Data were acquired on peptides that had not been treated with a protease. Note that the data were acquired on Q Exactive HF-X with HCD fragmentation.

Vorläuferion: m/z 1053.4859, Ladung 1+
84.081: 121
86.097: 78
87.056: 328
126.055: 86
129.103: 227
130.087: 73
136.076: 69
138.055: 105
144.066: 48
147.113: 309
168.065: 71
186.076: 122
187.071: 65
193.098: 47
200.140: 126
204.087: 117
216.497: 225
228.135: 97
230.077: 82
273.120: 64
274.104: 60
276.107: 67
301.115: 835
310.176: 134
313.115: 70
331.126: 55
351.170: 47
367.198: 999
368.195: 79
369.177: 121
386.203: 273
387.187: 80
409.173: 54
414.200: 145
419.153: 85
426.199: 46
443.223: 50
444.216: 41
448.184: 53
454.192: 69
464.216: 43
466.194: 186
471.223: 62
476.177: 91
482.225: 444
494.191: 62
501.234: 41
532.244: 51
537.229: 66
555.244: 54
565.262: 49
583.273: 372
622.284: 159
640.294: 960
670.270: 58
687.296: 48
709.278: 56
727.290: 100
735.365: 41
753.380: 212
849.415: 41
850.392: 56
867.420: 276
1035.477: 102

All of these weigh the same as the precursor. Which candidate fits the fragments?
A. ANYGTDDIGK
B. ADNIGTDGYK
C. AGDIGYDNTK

ADNIGTDGYK, choice B.

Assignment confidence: 0.99
Interpreted peaks: y1 at 147.113; y2 at 310.176; y3 at 367.198; y4 at 482.225; y5 at 583.273; y6 at 640.294; y7 at 753.380; y8 at 867.420; b2 at 187.071; b3 at 301.115; b4 at 414.200; b5 at 471.223; b7 at 687.296; y1-H2O at 129.103; y4-H2O at 464.216; y5-H2O at 565.262; y6-H2O at 622.284; y7-H2O at 735.365; y8-H2O at 849.415; y8-NH3 at 850.392; b5-NH3 at 454.192; b6-NH3 at 555.244; b7-NH3 at 670.270; b8-NH3 at 727.290; a3 at 273.120; a4 at 386.203; a5 at 443.223; parent-H2O at 1035.477; internal-NI-CO at 200.140; internal-NI at 228.135; internal-DN at 230.077; internal-GTD at 274.104; internal-GTDG at 331.126; internal-IGTD at 387.187; imm(K-NH3) at 84.081; imm(L/I) at 86.097; imm(N) at 87.056; imm(Y) at 136.076